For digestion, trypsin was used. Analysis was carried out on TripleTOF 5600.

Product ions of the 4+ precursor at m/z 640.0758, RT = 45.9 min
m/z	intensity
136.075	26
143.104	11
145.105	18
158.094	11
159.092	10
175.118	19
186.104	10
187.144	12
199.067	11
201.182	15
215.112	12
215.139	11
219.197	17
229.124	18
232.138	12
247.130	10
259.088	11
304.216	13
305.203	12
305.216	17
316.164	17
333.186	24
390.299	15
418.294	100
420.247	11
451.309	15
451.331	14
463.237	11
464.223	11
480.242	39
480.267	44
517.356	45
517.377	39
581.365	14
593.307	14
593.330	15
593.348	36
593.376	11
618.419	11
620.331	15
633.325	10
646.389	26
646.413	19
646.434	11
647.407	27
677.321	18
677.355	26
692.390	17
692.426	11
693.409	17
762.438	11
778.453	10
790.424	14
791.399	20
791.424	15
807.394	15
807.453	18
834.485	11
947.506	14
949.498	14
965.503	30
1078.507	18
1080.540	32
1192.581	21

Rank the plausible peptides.
(itraq8)-IVEMGDENATLDGTDVLFTGR
Confidence: 0.99

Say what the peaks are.
b(1) at 418.294, b(2) at 517.356, y(5) at 593.348, y(10) at 1080.540, y(9) at 965.503, y(3) at 333.186, b(8) at 1192.581, y(1) at 175.118, b(3) at 646.413, y(3)-17 at 316.164, a(1) at 390.299, y(7)-17 at 790.424, y(9)-18 at 947.506, b(6) at 949.498, y(2)-17 at 215.112, y(2) at 232.138, a(3) at 618.419, y(4)-17 at 463.237, b(5) at 834.485, y(1)-17 at 158.094

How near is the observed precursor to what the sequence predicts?
Error +2.2 ppm vs. calculated m/z 640.0744.

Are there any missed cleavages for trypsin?
Count: 0.